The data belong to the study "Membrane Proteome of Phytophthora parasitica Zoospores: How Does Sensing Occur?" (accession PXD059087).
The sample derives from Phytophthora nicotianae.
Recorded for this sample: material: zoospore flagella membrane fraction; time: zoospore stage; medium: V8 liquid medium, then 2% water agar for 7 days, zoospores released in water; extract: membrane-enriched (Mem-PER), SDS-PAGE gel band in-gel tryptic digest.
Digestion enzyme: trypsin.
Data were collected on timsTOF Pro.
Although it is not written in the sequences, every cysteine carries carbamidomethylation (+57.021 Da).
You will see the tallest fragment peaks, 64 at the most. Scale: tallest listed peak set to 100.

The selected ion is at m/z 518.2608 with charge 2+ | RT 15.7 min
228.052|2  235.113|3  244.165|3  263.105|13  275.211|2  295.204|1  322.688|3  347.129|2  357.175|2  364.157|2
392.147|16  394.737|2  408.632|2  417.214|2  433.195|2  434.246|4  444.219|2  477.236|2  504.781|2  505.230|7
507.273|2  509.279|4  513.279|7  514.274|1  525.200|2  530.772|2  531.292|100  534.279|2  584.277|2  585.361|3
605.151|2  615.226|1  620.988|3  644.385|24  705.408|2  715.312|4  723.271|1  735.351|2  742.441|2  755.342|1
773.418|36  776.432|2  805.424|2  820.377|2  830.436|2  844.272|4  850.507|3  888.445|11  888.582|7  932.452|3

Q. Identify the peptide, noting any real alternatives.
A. FDEIPSTAR (99%)

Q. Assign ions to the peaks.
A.
531.29 → y5+
773.42 → y7+
644.39 → y6+
392.15 → b3+
263.11 → b2+
888.45 → y8+
513.28 → y5-H2O+
505.23 → b4+
322.69 → y6++
477.24 → a4+
364.16 → a3+
584.28 → b5-H2O+
417.21 → y4-NH3+

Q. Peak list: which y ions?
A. y5, y6, y7 and y8.